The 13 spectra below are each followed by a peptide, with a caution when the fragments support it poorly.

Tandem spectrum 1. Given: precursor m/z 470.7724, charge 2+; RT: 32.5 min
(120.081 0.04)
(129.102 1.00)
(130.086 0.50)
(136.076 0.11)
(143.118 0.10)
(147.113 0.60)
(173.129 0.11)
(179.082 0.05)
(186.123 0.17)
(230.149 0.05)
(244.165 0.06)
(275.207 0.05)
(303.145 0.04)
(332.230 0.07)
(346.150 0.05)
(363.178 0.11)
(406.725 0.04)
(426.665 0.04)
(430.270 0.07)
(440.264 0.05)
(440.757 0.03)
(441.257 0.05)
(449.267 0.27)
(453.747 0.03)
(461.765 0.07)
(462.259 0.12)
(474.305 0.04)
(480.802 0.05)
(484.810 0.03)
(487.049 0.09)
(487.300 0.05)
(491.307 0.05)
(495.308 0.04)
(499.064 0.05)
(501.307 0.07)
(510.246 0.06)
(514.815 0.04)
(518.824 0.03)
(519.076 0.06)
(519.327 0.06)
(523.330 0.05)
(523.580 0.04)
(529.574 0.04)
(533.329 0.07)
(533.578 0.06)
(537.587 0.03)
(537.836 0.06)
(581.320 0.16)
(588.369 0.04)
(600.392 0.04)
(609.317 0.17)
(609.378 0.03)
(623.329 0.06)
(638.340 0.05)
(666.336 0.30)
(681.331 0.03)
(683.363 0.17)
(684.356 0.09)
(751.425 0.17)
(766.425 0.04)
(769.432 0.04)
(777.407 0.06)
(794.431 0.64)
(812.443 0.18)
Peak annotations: y1 +K 147.113, y2 +K 275.207, y3 +G 332.230, b2 +[Carbamyl]-YR 363.178, b3 +F 510.246, b4 +V 609.317, b5 +G 666.336, b6 +K 794.431, y1-18 129.102, y1-17 130.086, b2-17 346.150, b6-17 777.407, a1 179.082, a4 581.320, a5 638.340, precursor-18^2 461.765, precursor-17^2 462.259, int GK 186.123, Imm-F 120.081, Imm-Y 136.076
Call: [Carbamyl]-YRFVGKK
ID confidence: 0.75

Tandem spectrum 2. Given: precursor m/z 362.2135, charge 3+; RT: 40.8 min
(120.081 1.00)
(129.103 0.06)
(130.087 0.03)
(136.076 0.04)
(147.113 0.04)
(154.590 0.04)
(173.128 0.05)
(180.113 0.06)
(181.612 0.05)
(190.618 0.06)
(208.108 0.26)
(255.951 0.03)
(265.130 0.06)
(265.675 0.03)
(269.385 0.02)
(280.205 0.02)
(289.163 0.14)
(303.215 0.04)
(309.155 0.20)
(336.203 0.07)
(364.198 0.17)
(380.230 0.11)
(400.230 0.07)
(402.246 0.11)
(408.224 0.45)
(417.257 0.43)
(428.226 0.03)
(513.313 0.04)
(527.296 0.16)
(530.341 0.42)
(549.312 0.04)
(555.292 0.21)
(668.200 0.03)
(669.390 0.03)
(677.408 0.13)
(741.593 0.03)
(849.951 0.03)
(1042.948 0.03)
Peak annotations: y1 +K 147.113, y2 +R 303.215, y3 +N 417.257, y4 +L 530.341, y4^2 265.675, y5 +F 677.408, b3 +QPT[Dehydrated] 309.155, b4 +V 408.224, b5 +F 555.292, y1-18 129.103, y1-17 130.087, y3-17 400.230, y4-17 513.313, y6-17^2 380.230, b2-18 208.108, a5 527.296, Imm-F 120.081
Call: QPT[Dehydrated]VFLNRK
ID confidence: 0.75

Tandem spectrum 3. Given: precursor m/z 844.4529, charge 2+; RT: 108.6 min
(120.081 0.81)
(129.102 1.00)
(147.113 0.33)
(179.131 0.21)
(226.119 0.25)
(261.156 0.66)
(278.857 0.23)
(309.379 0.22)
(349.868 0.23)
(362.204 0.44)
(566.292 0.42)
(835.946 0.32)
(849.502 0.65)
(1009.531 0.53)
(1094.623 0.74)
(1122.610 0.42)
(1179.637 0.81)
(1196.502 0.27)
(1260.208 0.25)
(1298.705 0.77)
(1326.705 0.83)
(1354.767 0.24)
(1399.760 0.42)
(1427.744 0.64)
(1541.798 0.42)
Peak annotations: y1 +K 147.113, y2 +N 261.156, y3 +T 362.204, y5 +GF 566.292, b7 849.502, b8 +C[Carbamidomethyl] 1009.531, b9 +I 1122.610, b10 +G 1179.637, b11 +F 1326.705, b12 +T 1427.744, b13 +N 1541.798, y1-18 129.102, a9 1094.623, a11 1298.705, a12 1399.760, precursor-17^2 835.946, Imm-F 120.081
Call: GYLLRVFC[Carbamidomethyl]IGFTNK
ID confidence: 0.99
Elemental formula: C79H122N20O19S | Matched intensity: 84% | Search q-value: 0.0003 | Specificity: one end was not made by the enzyme

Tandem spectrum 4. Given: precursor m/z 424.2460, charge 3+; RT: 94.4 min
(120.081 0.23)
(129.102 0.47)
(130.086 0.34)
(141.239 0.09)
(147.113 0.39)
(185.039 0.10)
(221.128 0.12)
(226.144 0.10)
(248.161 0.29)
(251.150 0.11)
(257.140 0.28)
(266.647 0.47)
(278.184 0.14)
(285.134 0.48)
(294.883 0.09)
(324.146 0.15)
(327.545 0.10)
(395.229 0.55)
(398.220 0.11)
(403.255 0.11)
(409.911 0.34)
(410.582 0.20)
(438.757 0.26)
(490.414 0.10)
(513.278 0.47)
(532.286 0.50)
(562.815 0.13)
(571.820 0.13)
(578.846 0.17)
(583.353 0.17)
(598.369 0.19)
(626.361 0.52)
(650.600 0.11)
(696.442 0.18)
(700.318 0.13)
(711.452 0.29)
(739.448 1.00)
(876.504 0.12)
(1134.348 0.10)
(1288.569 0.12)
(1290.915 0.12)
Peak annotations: y1 +K 147.113, y2 +T 248.161, y3 +F 395.229, y4 +H 532.286, y4^2 266.647, y9^2 578.846, b4 513.278, b4^2 257.140, b5 +L 626.361, b6 +L 739.448, b7 +H 876.504, b7^2 438.757, b9^2 +FT 562.815, y1-18 129.102, y1-17 130.086, a5 598.369, a6 711.452, int LH 251.150, int HF 285.134, int LHF 398.220, Imm-F 120.081
Call: [Carbamyl]-AIRELLHFTK
ID confidence: 0.85
Elemental formula: C58H95N17O15 | Matched intensity: 73% | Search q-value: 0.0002

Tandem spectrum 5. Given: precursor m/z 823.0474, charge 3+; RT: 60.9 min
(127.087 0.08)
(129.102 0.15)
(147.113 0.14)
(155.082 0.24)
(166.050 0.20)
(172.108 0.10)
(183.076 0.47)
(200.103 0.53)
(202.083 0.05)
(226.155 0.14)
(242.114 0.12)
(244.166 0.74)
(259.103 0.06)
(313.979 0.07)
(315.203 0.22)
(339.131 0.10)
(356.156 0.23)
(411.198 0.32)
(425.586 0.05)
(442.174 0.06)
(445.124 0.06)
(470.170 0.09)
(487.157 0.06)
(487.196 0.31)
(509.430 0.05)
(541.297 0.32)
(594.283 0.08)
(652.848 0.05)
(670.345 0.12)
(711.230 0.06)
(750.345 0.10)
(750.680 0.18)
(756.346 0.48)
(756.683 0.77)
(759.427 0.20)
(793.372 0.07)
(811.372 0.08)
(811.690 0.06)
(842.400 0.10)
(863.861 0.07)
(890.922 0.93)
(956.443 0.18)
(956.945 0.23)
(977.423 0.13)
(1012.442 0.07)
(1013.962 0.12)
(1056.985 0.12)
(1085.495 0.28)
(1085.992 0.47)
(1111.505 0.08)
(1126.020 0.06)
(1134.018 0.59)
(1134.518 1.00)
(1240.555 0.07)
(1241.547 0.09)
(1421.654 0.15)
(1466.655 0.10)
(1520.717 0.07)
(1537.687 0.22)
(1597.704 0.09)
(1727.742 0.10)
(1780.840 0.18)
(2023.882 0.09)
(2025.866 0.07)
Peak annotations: y1 +K 147.113, y2 +P 244.166, y3 +A 315.203, y5 +PE 541.297, y6 +E 670.345, y12 1421.654, y13 +V 1520.717, y14^2 +Y 842.400, y15 +P 1780.840, y15^2 890.922, y16^2 +M 956.443, y18^2 +SN 1056.985, y19^2 +G 1085.495, y20^2 +P 1134.018, y20^3 756.346, b2 +AQ 200.103, y1-18 129.102, y2-18 226.155, b2-17 183.076, a2 172.108, int PG-28 127.087, int PG 155.082, int SN 202.083, int PGS 242.114, int GSN 259.103, int PGSN 356.156, int PGSNM 487.196, y20^3 M+1 756.683, y16^2 M+1 956.945, y19^2 M+1 1085.992, y20^2 M+1 1134.518
Call: AQPGSNMPYVEYTRSDEPEAPK isolated at M+1
ID confidence: 0.99
Elemental formula: C106H160N28O38S | Matched intensity: 74% | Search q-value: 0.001

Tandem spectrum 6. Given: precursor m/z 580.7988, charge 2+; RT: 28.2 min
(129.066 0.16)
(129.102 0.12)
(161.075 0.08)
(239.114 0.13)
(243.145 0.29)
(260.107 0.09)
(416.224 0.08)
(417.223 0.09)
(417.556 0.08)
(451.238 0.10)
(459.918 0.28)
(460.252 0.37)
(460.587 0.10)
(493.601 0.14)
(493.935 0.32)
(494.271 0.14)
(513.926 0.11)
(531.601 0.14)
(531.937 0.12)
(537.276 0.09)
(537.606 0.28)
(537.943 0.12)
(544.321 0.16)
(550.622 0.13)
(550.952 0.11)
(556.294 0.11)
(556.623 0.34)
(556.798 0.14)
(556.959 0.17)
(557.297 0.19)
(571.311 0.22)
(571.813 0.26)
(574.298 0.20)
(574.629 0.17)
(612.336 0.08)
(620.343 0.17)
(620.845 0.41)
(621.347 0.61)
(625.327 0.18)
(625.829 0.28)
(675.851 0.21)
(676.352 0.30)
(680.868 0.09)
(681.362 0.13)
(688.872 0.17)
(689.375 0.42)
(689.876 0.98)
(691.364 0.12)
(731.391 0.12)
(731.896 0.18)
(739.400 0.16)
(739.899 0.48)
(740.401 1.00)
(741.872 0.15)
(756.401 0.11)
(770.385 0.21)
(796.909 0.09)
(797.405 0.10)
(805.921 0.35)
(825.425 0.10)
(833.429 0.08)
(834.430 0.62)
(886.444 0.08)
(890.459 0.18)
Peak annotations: y7 691.364, y9 +AQ 890.459, y1-18 129.102, a2 243.145
Call: [Carbamidomethyl]-NVAQSAVETGK
ID confidence: 0.30

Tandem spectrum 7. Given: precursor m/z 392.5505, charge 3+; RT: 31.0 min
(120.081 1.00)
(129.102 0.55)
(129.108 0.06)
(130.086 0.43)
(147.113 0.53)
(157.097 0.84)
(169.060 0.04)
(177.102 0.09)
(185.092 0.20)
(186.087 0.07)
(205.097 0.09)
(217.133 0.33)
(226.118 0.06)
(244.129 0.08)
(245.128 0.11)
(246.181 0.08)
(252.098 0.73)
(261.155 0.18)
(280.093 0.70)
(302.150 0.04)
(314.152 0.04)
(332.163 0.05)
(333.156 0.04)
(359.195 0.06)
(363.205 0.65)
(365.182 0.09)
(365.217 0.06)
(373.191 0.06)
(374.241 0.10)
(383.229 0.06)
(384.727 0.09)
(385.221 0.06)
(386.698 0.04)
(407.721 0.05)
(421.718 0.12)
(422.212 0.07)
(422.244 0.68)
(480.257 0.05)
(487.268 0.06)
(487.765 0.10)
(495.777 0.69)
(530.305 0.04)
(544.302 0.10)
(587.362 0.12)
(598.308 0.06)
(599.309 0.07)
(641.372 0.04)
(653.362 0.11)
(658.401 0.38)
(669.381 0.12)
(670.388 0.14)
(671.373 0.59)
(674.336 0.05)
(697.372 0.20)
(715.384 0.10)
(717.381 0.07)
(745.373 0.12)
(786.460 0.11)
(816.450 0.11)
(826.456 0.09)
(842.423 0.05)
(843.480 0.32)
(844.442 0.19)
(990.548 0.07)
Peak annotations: y1 +K 147.113, y2 +V 246.181, y5 +NRA 587.362, y6 +A 658.401, y7 +Q 786.460, y8 +G 843.480, y8^2 422.244, y9 +F 990.548, y9^2 495.777, y10^2 +P 544.302, y10^3 363.205, b2 +SP 185.092, b3 +F 332.163, y1-18 129.102, y1-17 130.086, y6-17 641.372, y7-17^2 385.221, y8-17 826.456, y9-17^2 487.268, b3-18 314.152, a2 157.097, int FG-28 177.102, int GQ 186.087, int FG 205.097, int PF-28 217.133, int PF 245.128, int PFG 302.150, int FGQ 333.156, Imm-F 120.081, y9-17^2 M+1 487.765
Call: SPFGQANRAVK isolated at M+1
ID confidence: 0.99
Elemental formula: C51H83N17O15 | Matched intensity: 63% | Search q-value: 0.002

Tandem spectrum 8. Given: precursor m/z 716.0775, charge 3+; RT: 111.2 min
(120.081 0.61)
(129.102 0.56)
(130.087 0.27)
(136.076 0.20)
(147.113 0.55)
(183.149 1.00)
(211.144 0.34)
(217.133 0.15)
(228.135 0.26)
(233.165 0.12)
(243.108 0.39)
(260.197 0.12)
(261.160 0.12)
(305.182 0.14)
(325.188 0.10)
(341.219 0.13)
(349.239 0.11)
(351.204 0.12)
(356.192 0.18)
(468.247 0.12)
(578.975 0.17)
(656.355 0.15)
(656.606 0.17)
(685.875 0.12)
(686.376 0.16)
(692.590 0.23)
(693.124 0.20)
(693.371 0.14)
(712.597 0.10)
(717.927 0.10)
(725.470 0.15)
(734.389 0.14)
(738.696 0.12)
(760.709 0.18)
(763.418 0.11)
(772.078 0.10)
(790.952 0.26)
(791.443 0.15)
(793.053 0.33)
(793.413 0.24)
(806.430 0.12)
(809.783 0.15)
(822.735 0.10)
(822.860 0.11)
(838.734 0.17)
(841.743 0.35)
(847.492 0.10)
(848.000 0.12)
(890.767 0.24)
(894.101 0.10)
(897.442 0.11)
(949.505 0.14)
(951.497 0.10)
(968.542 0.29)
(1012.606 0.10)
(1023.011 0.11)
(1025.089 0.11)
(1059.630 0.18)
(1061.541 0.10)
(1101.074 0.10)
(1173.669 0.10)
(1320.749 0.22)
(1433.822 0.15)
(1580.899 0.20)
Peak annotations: y1 +K 147.113, y2 +L 260.197, y9 1059.630, y10 +N 1173.669, y11 +F 1320.749, y12 +I 1433.822, y13 +F 1580.899, y13^2 790.952, y14^2 +I 847.492, y17^2 +NGA 968.542, y18^2 +I 1025.089, b2 +PI 211.144, b3 +N 325.188, y1-18 129.102, y1-17 130.087, a2 183.149, int NGA 243.108, int INGA 356.192, Imm-F 120.081, y14^2 M+1 848.000
Call: PINGAIFIFNPRTGQLFLK
ID confidence: 0.99
Elemental formula: C103H160N26O24 | Matched intensity: 47% | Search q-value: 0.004

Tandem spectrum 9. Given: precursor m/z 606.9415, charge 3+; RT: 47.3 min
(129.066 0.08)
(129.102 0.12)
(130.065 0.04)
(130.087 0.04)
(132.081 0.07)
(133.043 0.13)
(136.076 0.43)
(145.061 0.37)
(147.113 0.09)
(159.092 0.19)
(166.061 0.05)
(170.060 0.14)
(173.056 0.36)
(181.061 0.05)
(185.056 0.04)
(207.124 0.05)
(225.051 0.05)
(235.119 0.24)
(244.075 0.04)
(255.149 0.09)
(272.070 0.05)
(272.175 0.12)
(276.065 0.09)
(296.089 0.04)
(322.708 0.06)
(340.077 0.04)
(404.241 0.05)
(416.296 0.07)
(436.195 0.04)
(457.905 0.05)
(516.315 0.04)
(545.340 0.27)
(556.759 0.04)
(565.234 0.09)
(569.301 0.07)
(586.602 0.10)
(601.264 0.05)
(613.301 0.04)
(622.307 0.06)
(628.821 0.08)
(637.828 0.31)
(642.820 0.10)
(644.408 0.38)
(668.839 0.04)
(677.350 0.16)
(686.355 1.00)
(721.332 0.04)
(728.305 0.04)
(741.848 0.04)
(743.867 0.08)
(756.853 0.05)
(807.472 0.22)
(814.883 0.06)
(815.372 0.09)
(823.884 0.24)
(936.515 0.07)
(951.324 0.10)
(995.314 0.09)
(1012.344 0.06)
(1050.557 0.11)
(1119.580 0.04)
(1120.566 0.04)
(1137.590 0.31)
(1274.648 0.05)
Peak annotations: y1 +K 147.113, y3 +RL 416.296, y4 +E 545.340, y5 +V 644.408, y5^2 322.708, y6 +Y 807.472, y6^2 404.241, y7 +E 936.515, y8 +N 1050.557, y9 +S 1137.590, y9^2 569.301, y10 +H 1274.648, y10^2 637.828, y11^2 +P 686.355, y11^3 457.905, y12^2 +D 743.867, y13^2 +C[Carbamidomethyl] 823.884, b1 +[Carbamyl]-E 173.056, b8 1012.344, y1-18 129.102, y1-17 130.087, y9-18 1119.580, y9-17 1120.566, y10-18^2 628.821, y11-18^2 677.350, y13-18^2 814.883, y13-17^2 815.372, b8-17 995.314, a1 145.061, precursor-17^3 601.264, int PH-28 207.124, int PH 235.119, int C[Carbamidomethyl]D 276.065, int PHSN 436.195, int PHSNE 565.234, int PHSNEY 728.305, Imm-C(cam) 133.043, Imm-Y 136.076
Call: [Carbamyl]-EC[Carbamidomethyl]DPHSNEYVERLK
ID confidence: 0.90
Elemental formula: C75H115N23O28S | Matched intensity: 78% | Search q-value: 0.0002

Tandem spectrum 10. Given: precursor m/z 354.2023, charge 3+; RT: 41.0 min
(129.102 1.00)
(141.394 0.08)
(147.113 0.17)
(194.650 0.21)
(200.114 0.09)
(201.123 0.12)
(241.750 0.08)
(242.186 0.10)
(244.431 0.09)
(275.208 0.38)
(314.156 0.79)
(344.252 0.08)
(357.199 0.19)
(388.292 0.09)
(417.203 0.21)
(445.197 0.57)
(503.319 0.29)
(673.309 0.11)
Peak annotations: y1 +K 147.113, y2 +K 275.208, y3 +I 388.292, y3^2 194.650, y4 +D 503.319, b1 +[Carbamyl]-R 200.114, b2 +N 314.156, b3 +M 445.197, b5 +LD 673.309, y1-18 129.102, a3 417.203, int IK 242.186
Call: [Carbamyl]-RNMLDIKK
ID confidence: 0.90
Elemental formula: C44H81N15O13S | Matched intensity: 86% | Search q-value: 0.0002

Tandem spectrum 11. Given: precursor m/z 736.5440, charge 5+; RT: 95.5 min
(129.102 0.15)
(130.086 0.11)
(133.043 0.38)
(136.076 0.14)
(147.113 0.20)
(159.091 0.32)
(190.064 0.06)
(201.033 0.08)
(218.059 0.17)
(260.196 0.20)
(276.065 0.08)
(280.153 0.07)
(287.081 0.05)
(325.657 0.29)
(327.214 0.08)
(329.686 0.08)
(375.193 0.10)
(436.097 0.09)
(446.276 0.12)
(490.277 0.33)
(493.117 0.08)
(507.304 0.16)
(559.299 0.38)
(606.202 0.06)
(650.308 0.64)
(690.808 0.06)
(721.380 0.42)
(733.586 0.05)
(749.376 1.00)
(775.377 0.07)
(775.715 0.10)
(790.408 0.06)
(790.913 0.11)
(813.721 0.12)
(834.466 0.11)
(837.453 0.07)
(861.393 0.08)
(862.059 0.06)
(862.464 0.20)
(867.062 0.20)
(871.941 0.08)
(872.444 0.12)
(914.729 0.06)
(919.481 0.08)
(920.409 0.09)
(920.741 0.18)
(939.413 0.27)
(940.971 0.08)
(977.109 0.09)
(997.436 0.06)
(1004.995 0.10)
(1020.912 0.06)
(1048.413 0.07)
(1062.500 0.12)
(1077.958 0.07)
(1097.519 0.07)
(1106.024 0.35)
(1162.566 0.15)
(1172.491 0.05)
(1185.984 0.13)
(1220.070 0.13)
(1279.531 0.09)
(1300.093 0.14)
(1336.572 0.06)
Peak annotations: y1 +K 147.113, y2 +L 260.196, y3 +W 446.276, y6 +DYL 837.453, y13^2 790.408, y14^2 +Y 871.941, y16^2 +EH 1004.995, y17^2 +D 1062.500, y18^2 +S 1106.024, y19^2 +L 1162.566, y19^3 775.377, y20^2 +D 1220.070, y20^3 813.721, y21^2 +C[Carbamidomethyl] 1300.093, y21^3 867.062, y22^3 +C[Carbamidomethyl] 920.409, y23^3 +G 939.413, y24^3 +I 977.109, b3 +RAV 327.214, b4 +Y 490.277, b5 +C[Carbamidomethyl] 650.308, b5^2 325.657, b6 +V 749.376, b6^2 375.193, b7 +I 862.464, b8 +G 919.481, y1-18 129.102, y1-17 130.086, a6 721.380, a7 834.466, int GC[Carbamidomethyl]-28 190.064, int GC[Carbamidomethyl] 218.059, int C[Carbamidomethyl]D 276.065, int C[Carbamidomethyl]C[Carbamidomethyl]D 436.097, int GC[Carbamidomethyl]C[Carbamidomethyl]D 493.117, Imm-C(cam) 133.043, Imm-Y 136.076, Imm-W 159.091, y19^3 M+1 775.715, y13^2 M+1 790.913, y14^2 M+1 872.444, y22^3 M+1 920.741
Call: RAVYC[Carbamidomethyl]VIGC[Carbamidomethyl]C[Carbamidomethyl]DLSDEHYEVARTADDYLWLK isolated at M+1
ID confidence: 0.99
Elemental formula: C160H241N43O51S3 | Matched intensity: 80% | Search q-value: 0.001

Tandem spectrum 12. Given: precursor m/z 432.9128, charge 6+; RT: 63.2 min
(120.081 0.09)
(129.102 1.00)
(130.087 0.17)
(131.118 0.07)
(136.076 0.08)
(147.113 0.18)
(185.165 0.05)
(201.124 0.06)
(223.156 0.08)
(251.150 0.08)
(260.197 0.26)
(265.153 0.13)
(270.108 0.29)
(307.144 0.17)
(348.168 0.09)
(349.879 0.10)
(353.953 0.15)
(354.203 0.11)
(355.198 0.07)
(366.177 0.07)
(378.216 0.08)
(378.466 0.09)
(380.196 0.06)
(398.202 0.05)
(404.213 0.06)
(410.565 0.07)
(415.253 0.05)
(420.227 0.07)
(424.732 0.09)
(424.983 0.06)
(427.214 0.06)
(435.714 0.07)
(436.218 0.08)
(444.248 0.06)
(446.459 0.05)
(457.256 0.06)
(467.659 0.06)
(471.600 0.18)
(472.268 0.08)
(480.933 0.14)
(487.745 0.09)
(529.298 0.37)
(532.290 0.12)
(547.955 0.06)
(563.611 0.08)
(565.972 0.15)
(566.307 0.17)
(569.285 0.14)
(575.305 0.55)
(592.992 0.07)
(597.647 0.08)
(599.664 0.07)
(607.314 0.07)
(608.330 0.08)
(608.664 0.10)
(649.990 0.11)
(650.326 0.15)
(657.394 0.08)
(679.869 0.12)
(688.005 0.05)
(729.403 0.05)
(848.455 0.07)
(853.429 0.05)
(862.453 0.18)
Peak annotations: y1 +K 147.113, y2 +L 260.197, y5 +PGD 529.298, y5^2 265.153, y6 +K 657.394, b2 +HL 251.150, b3 +D 366.177, b7^2 404.213, b11^3 457.256, b12^3 +A 480.933, b14^3 +PG 532.290, b15^2 +E 862.453, b15^3 575.305, b16^3 +V 608.330, y1-18 129.102, y1-17 130.087, b3-18 348.168, a2 223.156, int PGD 270.108, int KPGD 398.202, b16^3 M+1 608.664
Call: HLDGRDLLVRH[Carbamidomethyl]APGEVIKPGDLK
ID confidence: 0.50
Lower-ranked matches: HLDGRDLLVRHAPGE[Carbamidomethyl]VIKPGDLK, 0.15
The fragments leave the site open.

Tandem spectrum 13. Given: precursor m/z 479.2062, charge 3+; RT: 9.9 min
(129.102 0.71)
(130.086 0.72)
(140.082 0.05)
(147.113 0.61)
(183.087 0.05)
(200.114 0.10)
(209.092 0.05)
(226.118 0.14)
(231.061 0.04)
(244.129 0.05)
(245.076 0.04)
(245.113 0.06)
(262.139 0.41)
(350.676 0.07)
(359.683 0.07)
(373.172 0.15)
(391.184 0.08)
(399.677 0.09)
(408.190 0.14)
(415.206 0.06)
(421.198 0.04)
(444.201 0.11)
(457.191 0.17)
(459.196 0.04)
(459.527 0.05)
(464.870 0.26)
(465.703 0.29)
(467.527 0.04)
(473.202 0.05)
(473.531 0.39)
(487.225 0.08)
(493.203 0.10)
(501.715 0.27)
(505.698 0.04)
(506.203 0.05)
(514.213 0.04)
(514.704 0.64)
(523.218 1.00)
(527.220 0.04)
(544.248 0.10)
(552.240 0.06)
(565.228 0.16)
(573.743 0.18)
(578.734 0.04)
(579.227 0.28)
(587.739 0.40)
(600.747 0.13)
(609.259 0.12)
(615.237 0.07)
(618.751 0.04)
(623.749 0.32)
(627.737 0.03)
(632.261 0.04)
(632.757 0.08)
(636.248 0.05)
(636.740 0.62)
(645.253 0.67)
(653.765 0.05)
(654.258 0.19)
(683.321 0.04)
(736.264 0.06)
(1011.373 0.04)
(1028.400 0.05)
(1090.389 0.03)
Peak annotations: y1 +K 147.113, y2 +D 262.139, y3 +E 391.184, y4 +D 506.203, y6 +DD 736.264, y10^2 618.751, b1 +[Carbamyl]-R 200.114, b3 +NT 415.206, b4 +E 544.248, b5^2 +R 350.676, b6^2 +D 408.190, b7^2 +D 465.703, b8^2 +D 523.218, b9^2 +E 587.739, b10^2 +D 645.253, y1-18 129.102, y1-17 130.086, y2-18 244.129, y2-17 245.113, y3-18 373.172, b4-17 527.220, b5-17 683.321, b6-17^2 399.677, b7-17^2 457.191, b8-17 1028.400, b8-18^2 514.213, b8-17^2 514.704, b9-18^2 578.734, b9-17^2 579.227, b10-18^2 636.248, b10-17^2 636.740, precursor-18^3 473.202, precursor-17^3 473.531, int DD 231.061, int DE 245.076
Call: [Carbamyl]-RNTERDDDEDK
ID confidence: 0.85
Elemental formula: C53H86N20O27 | Matched intensity: 74% | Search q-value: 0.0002

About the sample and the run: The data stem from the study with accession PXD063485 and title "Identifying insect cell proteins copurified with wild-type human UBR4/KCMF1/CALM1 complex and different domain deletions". Derived from Trichoplusia ni. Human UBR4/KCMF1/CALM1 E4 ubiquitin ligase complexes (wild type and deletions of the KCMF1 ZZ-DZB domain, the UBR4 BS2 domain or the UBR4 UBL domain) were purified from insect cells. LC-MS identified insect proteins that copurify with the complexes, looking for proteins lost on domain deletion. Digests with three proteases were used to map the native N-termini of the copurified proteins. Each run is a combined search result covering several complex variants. Complexes overexpressed in High Five cells, purified by HisTrap and size-exclusion chromatography; in-solution urea denaturation, DTT/IAA, digestion with trypsin, LysC or AspN (semi-specific N-terminal search); Orbitrap Exploris 480. Protein cleavage by trypsin. The spectra come from Orbitrap Exploris 480, and fragmentation was by HCD.